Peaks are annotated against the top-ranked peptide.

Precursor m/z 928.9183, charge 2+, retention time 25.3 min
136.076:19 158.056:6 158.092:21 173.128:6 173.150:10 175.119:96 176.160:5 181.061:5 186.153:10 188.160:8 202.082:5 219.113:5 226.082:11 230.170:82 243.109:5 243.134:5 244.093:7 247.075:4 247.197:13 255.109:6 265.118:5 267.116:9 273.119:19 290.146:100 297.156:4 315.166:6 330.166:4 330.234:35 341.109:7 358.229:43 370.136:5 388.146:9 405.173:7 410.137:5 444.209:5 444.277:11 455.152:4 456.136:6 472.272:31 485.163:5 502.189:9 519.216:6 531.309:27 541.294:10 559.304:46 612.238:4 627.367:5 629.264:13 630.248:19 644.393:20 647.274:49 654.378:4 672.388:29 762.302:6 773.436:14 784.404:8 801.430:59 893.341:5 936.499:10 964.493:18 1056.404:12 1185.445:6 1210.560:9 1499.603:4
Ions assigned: imm Y at 136.076 | y1-NH3 at 158.092 | y1 at 175.119 | int. NS at 202.082 | tag ion at 230.170 | int. QN at 243.109 | int. LE at 243.134 | int. DQ at 244.093 | int. MD at 247.075 | y2-NH3 at 273.119 | y2 at 290.146 | int. NSL-H2O at 297.156 | int. NSL at 315.166 | int. SLE at 330.166 | a1 at 330.234 | b1 at 358.229 | y3-NH3 at 388.146 | y3 at 405.173 | int. YMD at 410.137 | int. NSLE at 444.209 | a2 at 444.277 | b2 at 472.272 | y4-NH3 at 502.189 | y4 at 519.216 | a3 at 531.309 | b3-H2O at 541.294 | b3 at 559.304 | y5-H2O at 629.264 | y5-NH3 at 630.248 | a4 at 644.393 | y5 at 647.274 | b4-H2O at 654.378 | b4 at 672.388 | y6 at 762.302 | a5 at 773.436 | b5-NH3 at 784.404 | b5 at 801.430 | y7 at 893.341 | a6 at 936.499 | b6 at 964.493 | y8 at 1056.404 | y9 at 1185.445 | b8 at 1210.560 | y12 at 1499.603
Call: (tmt)-QNSLEYMDQNDDR (almost certain, 99%)
Mods: a TMT 6/10/11-plex tag on the N-terminus
Chemical formula: C72[13C]4H118N21[15N]O30S
Precursor error: +0.6 ppm
Explained intensity: 87%
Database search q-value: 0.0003
Order not shown by the fragments: none

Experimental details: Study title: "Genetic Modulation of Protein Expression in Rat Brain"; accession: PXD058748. organism=Rattus norvegicus. Experimental condition: material: whole brain. The enzyme used for digestion was trypsin. For these measurements the instrument was Orbitrap Fusion and fragmentation was done by HCD.